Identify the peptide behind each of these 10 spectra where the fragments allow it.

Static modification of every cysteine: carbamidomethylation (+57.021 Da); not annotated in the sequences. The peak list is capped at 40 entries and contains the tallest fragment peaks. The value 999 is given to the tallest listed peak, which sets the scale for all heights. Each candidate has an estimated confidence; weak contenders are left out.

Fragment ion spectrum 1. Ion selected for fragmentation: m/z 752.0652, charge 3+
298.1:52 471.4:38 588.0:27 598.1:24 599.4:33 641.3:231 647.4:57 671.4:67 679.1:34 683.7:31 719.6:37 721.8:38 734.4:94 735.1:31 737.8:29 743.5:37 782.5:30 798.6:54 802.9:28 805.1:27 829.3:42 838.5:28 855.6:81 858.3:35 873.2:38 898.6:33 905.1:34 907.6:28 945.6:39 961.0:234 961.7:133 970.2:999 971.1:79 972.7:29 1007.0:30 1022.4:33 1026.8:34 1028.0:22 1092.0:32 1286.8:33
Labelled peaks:
y5: 471.4
y6: 599.4
b6: 647.4
y8: 798.6
y9: 855.6
b9: 945.6
y19-18^2: 961.0
y19^2: 970.2
b20^2: 1022.4
y20^2: 1026.8
b12: 1286.8
Candidate: DSIPYALQGIDILGQAQTGTGK[Label:13C(6)15N(2)]
How sure: 90%

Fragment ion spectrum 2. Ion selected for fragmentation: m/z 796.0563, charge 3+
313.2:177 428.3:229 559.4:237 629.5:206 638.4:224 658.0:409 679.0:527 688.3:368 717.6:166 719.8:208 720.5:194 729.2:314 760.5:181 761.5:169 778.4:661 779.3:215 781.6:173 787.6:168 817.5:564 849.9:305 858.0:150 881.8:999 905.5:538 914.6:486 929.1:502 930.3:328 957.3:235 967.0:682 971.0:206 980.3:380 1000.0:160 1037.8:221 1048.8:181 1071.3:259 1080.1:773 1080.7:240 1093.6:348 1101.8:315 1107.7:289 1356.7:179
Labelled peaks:
y2: 313.2
y3: 428.3
y4: 559.4
b12-18^2: 638.4
y5: 688.3
b13^2: 729.2
b7-18: 760.5
b7: 778.4
b7 iso1: 779.3
y6: 817.5
b15^2: 849.9
b16-18^2: 905.5
b16^2: 914.6
b17-18^2: 971.0
b17^2: 980.3
b18^2: 1037.8
y18-18^2: 1071.3
y18^2: 1080.1
y8: 1093.6
b19^2: 1101.8
b10: 1107.7
Candidate: NIPTSK[Label:13C(6)15N(2)]EETVSVYLEEMDQR[Label:13C(6)15N(4)]
How sure: 99%

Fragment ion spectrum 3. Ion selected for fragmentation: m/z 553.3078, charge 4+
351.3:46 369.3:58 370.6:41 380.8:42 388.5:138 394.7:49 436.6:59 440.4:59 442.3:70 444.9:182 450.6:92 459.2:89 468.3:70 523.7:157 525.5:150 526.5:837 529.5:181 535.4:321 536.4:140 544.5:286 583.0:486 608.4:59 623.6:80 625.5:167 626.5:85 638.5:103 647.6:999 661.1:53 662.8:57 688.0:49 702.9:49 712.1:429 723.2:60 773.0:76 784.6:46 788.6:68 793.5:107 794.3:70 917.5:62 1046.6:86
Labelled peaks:
y6^2: 388.5
y7^2: 444.9
b7^2: 459.2
b8^2 or y12-18^3: 523.7
y8^2: 526.5
y12^3: 529.5
y9^2: 583.0
b5-17: 608.4
b5: 625.5
b5 iso1: 626.5
y10-18^2 or b15^3: 638.5
y10^2: 647.6
y11^2: 712.1
y12-18^2: 784.6
b6: 788.6
y12^2: 793.5
b7: 917.5
b8: 1046.6
Candidate: K[Label:13C(6)15N(2)]FNLNYEEIYILNHILR[Label:13C(6)15N(4)]
How sure: 99%

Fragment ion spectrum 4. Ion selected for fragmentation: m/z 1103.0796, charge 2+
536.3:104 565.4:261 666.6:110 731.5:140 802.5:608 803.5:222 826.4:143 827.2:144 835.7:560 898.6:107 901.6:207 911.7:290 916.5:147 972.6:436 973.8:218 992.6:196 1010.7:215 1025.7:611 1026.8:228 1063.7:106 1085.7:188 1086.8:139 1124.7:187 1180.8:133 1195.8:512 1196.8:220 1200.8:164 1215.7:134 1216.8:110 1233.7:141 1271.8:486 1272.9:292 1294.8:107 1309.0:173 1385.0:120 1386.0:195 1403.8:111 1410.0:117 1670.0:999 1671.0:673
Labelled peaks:
b5: 536.3
y5: 565.4
y6: 666.6
y16^2: 835.7
y9: 911.7
b9-18: 992.6
b9: 1010.7
y10: 1025.7
y10 iso1: 1026.8
y11: 1124.7
b11: 1180.8
y12: 1195.8
y12 iso1: 1196.8
b12: 1294.8
y13: 1309.0
y14: 1410.0
y16: 1670.0
y16 iso1: 1671.0
Candidate: ADSYVPYTIAVNGTSTPILSK[Label:13C(6)15N(2)]
How sure: 90%

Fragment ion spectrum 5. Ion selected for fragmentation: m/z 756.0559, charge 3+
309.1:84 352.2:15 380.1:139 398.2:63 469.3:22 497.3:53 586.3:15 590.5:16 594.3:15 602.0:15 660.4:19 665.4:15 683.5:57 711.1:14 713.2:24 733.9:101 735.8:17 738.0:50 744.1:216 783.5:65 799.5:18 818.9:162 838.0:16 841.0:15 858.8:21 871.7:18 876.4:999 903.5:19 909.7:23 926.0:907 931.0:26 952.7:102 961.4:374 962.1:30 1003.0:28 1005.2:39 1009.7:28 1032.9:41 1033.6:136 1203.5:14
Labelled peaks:
b5-18: 398.2
b6-18: 497.3
y21^3: 713.2
y13^2: 733.9
y14^2: 783.5
y15^2: 818.9
y16^2: 876.4
y17^2: 926.0
y18-18^2: 952.7
y18^2: 961.4
y19^2: 1005.2
y20^2: 1033.6
Candidate: EAGSAVDAVFESIQNSLAK[Label:13C(6)15N(2)]GEK[Label:13C(6)15N(2)]
How sure: 90%

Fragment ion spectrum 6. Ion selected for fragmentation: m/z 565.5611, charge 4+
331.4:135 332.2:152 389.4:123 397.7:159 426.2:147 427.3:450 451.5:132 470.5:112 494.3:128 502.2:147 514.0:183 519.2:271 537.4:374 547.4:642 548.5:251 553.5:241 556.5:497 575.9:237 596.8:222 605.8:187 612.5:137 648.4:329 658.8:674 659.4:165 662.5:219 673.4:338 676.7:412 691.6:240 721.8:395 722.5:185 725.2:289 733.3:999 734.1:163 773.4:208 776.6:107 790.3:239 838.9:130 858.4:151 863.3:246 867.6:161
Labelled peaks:
y3: 427.3
y9^2: 519.2
b10^2: 612.5
b11^2: 676.7
b12^2: 733.3
b14^2: 838.9
b15^2: 867.6
Candidate: SK[Label:13C(6)15N(2)]YEPLFDK[Label:13C(6)15N(2)]VELPNGVELR[Label:13C(6)15N(4)]
How sure: 60%
Could also be: something unlisted, probability 40%

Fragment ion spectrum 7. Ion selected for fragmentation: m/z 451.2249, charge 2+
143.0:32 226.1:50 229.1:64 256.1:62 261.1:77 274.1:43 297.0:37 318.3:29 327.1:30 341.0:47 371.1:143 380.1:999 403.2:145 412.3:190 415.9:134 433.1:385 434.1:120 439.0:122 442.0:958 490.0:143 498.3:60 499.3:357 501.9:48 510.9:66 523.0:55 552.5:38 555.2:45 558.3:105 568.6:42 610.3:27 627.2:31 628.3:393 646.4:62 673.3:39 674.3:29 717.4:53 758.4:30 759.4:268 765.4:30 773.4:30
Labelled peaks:
b2: 143.0
b3: 274.1
y7^2: 380.1
b4: 403.2
y4: 412.3
y8^2: 415.9
p-18^2: 442.0
y5: 499.3
y6-18: 610.3
y6: 628.3
b7: 646.4
b8: 717.4
y7: 759.4
Candidate: AAMESGVAR[Label:13C(6)15N(4)]
How sure: 99%

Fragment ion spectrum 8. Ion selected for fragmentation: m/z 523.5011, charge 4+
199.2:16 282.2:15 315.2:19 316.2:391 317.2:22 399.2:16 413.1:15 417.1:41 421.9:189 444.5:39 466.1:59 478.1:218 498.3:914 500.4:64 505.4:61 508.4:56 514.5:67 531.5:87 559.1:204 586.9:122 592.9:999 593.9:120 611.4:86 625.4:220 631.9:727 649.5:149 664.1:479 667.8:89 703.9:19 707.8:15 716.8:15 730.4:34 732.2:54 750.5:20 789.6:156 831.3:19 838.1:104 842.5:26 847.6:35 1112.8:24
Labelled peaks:
y2: 316.2
y7^2: 421.9
y13^3: 531.5
b16^3: 592.9
b11^2: 625.4
y16^3: 631.9
y17^3: 664.1
b13^2: 730.4
y7: 842.5
Candidate: TPDGEFR[Label:13C(6)15N(4)]DIAHPINSDMR[Label:13C(6)15N(4)]
How sure: 80%
Could also be: something unlisted, probability 20%

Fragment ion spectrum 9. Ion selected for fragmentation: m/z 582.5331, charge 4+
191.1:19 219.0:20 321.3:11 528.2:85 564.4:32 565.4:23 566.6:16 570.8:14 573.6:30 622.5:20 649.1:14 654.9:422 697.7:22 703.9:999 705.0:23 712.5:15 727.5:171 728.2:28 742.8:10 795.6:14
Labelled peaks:
b2: 219.0
y16^3 or b11-18^2: 654.9
y17^3: 703.9
y18^3: 727.5
Candidate: FAFPNELDK[Label:13C(6)15N(2)]QQCHYDAVTK[Label:13C(6)15N(2)]
How sure: 75%
Could also be: something unlisted, probability 25%

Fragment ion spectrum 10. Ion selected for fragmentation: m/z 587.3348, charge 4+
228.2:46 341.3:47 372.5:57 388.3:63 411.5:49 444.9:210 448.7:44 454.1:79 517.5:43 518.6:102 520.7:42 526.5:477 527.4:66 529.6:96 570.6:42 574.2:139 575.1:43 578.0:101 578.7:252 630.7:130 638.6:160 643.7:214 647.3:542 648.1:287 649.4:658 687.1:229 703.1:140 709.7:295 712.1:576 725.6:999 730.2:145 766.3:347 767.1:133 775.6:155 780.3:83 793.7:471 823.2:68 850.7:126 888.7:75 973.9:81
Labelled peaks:
y6^2: 388.3
y3: 411.5
y7^2: 444.9
y8^2: 526.5
y12^3: 529.6
y10-18^2: 638.6
b5 or y10^2: 647.3
y11-18^2: 703.1
y11^2: 712.1
b11^2: 730.2
y6: 775.6
y12^2: 793.7
y13^2: 850.7
y7: 888.7
Candidate: K[Label:13C(6)15N(2)]K[Label:13C(6)15N(2)]FNLNYEEIYILNHILR[Label:13C(6)15N(4)]
How sure: 90%

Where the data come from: This one is from Staphylococcus aureus subsp. aureus str. Newman. The enzyme used for digestion was trypsin. Expect fragment mass errors of up to 0.5 m/z.